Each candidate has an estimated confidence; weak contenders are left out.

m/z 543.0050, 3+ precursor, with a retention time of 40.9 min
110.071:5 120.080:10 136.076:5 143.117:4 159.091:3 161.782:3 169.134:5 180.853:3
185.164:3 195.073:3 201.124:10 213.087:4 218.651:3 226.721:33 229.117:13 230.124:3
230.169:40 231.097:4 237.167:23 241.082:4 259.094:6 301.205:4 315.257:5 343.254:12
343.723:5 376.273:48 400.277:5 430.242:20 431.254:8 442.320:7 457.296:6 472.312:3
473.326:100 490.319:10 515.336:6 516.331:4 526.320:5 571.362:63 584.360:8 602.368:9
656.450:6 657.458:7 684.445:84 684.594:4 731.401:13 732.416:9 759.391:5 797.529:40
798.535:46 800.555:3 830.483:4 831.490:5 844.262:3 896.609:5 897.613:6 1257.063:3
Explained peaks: y2 473.326, b4 684.445, b3 571.362, y1 376.273, b5 797.529, whole tag 230.169, y2++ 237.167, internal-VE 229.117, b1 343.254, internal-VE-CO 201.124, y3 602.368, y3-H2O 584.360, b2 442.320, internal-EE 259.094, a4 656.450, a1 315.257, internal-EE-H2O 241.082, internal-EE-CO 231.097, y5 830.483, internal-VE isotope 230.124
Peptide: (tmt)-LVELIVEEPK(tmt)
Match confidence: near certain, 99%
Chemical formula: C70[13C]8H133N13[15N]2O21
Error: -4.8 ppm
Bond coverage: 8 of 9
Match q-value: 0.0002
Residues whose order the peaks leave open: V6-E7

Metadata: Species of origin: Arabidopsis thaliana. Sample conditions: material: whole seedlings. The protease here was trypsin. Instrument: Q Exactive; fragmentation: HCD.